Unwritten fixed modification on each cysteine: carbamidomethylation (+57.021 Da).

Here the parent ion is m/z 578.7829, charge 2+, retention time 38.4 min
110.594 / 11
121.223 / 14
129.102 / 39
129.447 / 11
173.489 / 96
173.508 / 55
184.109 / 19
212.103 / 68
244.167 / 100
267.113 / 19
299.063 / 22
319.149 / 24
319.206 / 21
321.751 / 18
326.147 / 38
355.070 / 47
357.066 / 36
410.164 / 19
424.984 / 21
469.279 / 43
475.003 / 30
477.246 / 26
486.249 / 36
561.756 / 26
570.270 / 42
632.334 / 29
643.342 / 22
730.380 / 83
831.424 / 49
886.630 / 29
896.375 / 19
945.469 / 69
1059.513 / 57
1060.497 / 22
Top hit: PNNTSSSPQPK (secure)
Monoisotopic mass: 1155.5520 Da; Matched intensity: 53%; Bond coverage: 7 of 10; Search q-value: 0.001; Source protein: Cellular tumor antigen p53 (TP53, P04637); Organism: Homo sapiens; Observed mass: 1155.551 Da; Termini: one end was not made by the enzyme; Order taken from the database: P8-Q9, P10-K11
Annotation: 244.167 y2; 730.380 y7; 945.469 y9; 212.103 b2; 1059.513 y10; 831.424 y8; 469.279 y4; 570.270 parent-NH3++; 129.102 y1-H2O; 326.147 b3; 643.342 y6; 410.164 b4-NH3; 184.109 a2; 896.375 b9-NH3

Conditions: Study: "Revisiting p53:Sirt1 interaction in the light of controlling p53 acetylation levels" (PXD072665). The biological source of the sample is Homo sapiens. The sample: material: recombinant acetylated p53 with Sirt1; genotype: p53 wild type (tetrameric), acetylated by p300; treatment: Sirt1 deacetylation with NAD+; time: 0 min after Sirt1 addition; extract: ArgC digest. Which fragmentation method? HCD.